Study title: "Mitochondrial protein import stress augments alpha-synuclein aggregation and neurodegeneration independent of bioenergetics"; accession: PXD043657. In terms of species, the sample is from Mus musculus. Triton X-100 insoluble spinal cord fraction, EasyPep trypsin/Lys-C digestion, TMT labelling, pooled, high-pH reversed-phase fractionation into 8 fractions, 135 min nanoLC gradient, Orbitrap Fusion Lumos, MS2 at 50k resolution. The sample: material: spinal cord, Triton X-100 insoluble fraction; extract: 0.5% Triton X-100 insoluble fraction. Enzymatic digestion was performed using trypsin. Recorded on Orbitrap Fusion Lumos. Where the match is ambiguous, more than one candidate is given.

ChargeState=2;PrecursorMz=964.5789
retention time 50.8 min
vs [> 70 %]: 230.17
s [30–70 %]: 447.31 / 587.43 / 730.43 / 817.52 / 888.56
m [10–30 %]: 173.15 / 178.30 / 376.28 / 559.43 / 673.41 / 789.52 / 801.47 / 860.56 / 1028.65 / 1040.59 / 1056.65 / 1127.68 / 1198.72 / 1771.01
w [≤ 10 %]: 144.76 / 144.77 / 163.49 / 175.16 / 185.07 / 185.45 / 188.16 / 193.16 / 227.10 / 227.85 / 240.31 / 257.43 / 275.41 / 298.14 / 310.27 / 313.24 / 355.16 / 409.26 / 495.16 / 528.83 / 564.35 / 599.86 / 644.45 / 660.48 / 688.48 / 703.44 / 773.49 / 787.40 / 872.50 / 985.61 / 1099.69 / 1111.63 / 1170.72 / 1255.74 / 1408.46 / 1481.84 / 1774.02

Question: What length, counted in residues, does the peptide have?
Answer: The peptide has 13 residues.

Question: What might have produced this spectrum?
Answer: (tmt)-K(tmt)TEAPAAAGPEAK(tmt)
Confidence in the match: near certain

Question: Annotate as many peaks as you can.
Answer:
- 376.28: y1
- 447.31: y2
- 673.41: y4
- 730.43: y5
- 801.47: y6
- 872.50: y7
- 1040.59: y9
- 1111.63: y10
- 587.43: b1
- 688.48: b2
- 817.52: b3
- 888.56: b4
- 985.61: b5
- 1056.65: b6
- 528.83: b6 2+
- 1127.68: b7
- 564.35: b7 2+
- 1198.72: b8
- 599.86: b8 2+
- 1255.74: b9
- 1481.84: b11
- 559.43: a1
- 660.48: a2
- 789.52: a3
- 860.56: a4
- 1028.65: a6
- 1099.69: a7
- 1170.72: a8
- 227.10: int PE
- 298.14: int EAP
- 355.16: int AGPE
- 230.17: cleaved tag

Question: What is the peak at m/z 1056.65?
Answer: m/z 1056.65: b6, the first 6 residues (KTEAPA), charge 1+.